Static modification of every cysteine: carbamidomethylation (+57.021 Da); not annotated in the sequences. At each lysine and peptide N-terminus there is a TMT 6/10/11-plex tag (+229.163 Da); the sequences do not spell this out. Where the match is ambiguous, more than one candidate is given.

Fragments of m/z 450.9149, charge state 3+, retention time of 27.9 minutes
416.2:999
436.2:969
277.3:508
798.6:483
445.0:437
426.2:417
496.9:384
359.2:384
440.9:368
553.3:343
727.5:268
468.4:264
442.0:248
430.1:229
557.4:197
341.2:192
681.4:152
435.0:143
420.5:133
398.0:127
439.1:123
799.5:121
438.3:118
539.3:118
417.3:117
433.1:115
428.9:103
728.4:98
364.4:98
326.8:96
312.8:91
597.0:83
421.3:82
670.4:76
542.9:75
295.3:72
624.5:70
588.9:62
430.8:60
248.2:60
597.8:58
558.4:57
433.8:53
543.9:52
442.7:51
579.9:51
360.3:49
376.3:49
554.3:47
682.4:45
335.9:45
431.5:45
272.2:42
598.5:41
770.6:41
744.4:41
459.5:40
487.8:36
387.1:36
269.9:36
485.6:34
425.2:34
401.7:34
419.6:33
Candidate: EPTLGAHGPSR (high)
Modified residues: only the fixed ones; Error: -1.9 ppm; Matched intensity: 58%; Bond coverage: 6 of 10; Neutral mass: 1349.723 Da
Assignments:
277.3 → y5++
312.8 → y6++
341.2 → y7++ or y3-H2O
359.2 → y3 or b1
364.4 → b5++
398.0 → y8++
416.2 → y4
417.3 → y4 isotope
438.3 → b2-H2O
445.0 → precursor-H2O+++
468.4 → b7++
496.9 → y10++ or b8++
539.3 → b3-H2O
553.3 → y5
554.3 → y5 isotope
557.4 → b3
558.4 → b3 isotope
588.9 → b10++
624.5 → y6
670.4 → b4
681.4 → y7
682.4 → y7 isotope
727.5 → b5
728.4 → b5 isotope
798.6 → b6
799.5 → b6 isotope

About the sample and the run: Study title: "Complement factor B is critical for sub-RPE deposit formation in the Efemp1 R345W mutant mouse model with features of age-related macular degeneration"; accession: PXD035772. Origin (species): Mus musculus. Peptides were produced with trypsin as the protease. Mass spectrometer Orbitrap Fusion Lumos, fragmentation CID. Fragment tolerance: 0.5 m/z.